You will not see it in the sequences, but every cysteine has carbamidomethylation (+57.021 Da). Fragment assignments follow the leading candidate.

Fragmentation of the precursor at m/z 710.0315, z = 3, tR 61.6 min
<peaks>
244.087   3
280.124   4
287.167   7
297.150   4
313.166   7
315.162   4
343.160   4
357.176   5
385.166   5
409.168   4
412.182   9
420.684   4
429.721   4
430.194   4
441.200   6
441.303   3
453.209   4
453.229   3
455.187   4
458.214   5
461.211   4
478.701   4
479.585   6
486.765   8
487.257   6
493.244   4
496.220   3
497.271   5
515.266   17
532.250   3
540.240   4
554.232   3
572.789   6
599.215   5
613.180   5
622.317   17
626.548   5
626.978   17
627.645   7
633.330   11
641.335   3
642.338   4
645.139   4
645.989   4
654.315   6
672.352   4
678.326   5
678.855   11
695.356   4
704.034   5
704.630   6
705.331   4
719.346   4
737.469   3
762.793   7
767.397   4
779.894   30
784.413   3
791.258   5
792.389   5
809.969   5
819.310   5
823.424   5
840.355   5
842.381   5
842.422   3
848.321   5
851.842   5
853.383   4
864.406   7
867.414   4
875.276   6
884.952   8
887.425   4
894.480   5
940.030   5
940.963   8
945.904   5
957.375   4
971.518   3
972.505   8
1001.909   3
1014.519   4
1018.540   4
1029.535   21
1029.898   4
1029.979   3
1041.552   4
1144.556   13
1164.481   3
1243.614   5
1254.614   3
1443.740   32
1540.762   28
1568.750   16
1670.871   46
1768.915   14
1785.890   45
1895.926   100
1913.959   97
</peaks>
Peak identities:
- y8, 972.51
- y8^2, 486.77
- y9 +G, 1029.54
- y9^2, 515.27
- y10 +D, 1144.56
- y10^2, 572.79
- y11 +V, 1243.61
- y11^2, 622.32
- y12^2 +L, 678.86
- y13 +S, 1443.74
- y15 +IN, 1670.87
- y16 +D, 1785.89
- y17 +Q, 1913.96
- y7-17^2, 429.72
- y14-17, 1540.76
- y16-17^2, 884.95
- y17-18, 1895.93
- b4-17, 441.20
- precursor-18^3, 704.03
- internal-DIN, 343.16
- internal-LQD, 357.18
- internal-DINS, 430.19
Possible identities:
1. TLQDINSLVDGPKDEINTR, confident, 99%
PTMs: none | Monoisotopic mass: 2127.0808 Da | Bonds covered: 9 of 18 | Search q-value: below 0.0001 | Observed mass: 2127.073 Da | Residues the ladder does not order: T1-L2, I5-N6, P12-R19

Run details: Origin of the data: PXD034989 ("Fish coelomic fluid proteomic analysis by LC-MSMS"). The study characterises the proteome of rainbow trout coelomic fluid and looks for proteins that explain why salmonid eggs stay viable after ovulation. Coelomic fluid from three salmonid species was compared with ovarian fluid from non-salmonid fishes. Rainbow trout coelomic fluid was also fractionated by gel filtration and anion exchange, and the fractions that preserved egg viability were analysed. Digest: trypsin. MS/MS acquired on timsTOF Pro.